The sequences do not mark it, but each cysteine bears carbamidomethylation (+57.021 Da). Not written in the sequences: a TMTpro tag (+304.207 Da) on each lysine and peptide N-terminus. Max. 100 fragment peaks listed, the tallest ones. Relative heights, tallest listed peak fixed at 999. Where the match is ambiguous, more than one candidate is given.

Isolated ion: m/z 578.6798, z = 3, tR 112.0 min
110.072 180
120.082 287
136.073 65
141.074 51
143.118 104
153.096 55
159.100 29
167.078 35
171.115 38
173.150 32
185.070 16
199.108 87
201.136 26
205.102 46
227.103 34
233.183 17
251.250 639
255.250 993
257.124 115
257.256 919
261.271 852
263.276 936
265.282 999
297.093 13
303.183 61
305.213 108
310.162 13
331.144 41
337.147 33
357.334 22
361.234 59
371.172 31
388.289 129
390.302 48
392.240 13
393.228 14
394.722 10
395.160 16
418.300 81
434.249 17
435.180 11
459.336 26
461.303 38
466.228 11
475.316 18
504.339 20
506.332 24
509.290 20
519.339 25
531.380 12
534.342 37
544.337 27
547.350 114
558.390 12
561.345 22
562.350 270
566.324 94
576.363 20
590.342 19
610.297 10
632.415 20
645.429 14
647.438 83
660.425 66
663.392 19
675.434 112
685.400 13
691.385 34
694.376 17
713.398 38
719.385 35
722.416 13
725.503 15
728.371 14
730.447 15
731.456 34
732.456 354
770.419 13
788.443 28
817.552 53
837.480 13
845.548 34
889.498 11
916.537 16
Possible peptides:
  ISGLGLTPEE[Dehydrated]K, 25%
  ISGLGLTPE[Dehydrated]EK, 10%
Too few site-determining ions to place the modification firmly.
Assigned peaks for the first candidate: 691.385: y3 +EE[Dehydrated]K, 788.443: y4 +P, 394.722: y4^2, 889.498: y5 +T, 418.300: b1 +I, 562.350: b3 +SG, 675.434: b4 +L, 732.456: b5 +G, 845.548: b6 +L, 544.337: b3-H2O, 390.302: a1, 647.438: a4, 305.213: tag ion

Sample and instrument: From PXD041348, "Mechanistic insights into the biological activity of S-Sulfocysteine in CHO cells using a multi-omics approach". This one is from Cricetulus griseus. Experimental condition: run type: fraction series; strain: CHO-K1 GS; material: cells; extract: tryptic peptides, high pH reversed-phase fraction; fraction: fraction 3. The proteins had been digested by trypsin. The mass spectrometer used for acquisition was timsTOF Pro.